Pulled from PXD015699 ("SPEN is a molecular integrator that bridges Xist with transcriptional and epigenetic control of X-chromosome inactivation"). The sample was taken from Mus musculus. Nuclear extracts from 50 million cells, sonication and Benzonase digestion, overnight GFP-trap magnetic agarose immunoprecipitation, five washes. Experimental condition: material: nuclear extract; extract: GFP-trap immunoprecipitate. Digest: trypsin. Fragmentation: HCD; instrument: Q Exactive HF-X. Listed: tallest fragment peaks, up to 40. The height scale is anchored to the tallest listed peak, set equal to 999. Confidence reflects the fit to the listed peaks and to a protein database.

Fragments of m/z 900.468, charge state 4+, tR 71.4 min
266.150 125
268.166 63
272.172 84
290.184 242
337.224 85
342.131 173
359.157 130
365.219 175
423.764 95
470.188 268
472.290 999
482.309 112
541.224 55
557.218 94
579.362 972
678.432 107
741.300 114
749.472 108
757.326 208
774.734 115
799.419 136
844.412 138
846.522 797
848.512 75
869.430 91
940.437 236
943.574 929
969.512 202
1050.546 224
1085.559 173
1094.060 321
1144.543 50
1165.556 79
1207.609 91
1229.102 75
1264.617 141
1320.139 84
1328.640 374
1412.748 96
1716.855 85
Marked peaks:
m/z 272.172: y2 +PR
m/z 482.309: y4 +PL
m/z 579.362: y5 +P
m/z 290.184: y5^2+
m/z 678.432: y6 +V
m/z 749.472: y7 +A
m/z 846.522: y8 +P
m/z 423.764: y8^2+
m/z 943.574: y9 +P
m/z 472.290: y9^2+
m/z 1412.748: y13
m/z 940.437: b9
m/z 799.419: b15^2+
m/z 1050.546: b19^2+
m/z 1094.060: b20^2+ +S
m/z 1264.617: b23^2+ +PED
m/z 1328.640: b24^2+ +Q
m/z 1320.139: b24-NH3^2+
m/z 266.150: APP internal
m/z 268.166: PAV internal
m/z 342.131: PED internal
m/z 365.219: PPAV internal
m/z 470.188: PEDQ internal
m/z 541.224: PQAED internal
Top candidate: AKPQAEDEAPPRPPLPELYSPEDQPPAVPPLPR (90%)
Modifications: none | Molecular formula: C163H252N42O50 | Calculated mass: 3597.8467 Da | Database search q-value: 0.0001 | Protein match: Pleckstrin homology domain-containing family A member 7 (Plekha7, Q3UIL6) | Observed mass: 3597.843 Da | Order not fixed by the main ion series: A1-A9, P10-L15, P16-Y19, P21-D23, P30-L31, P32-R33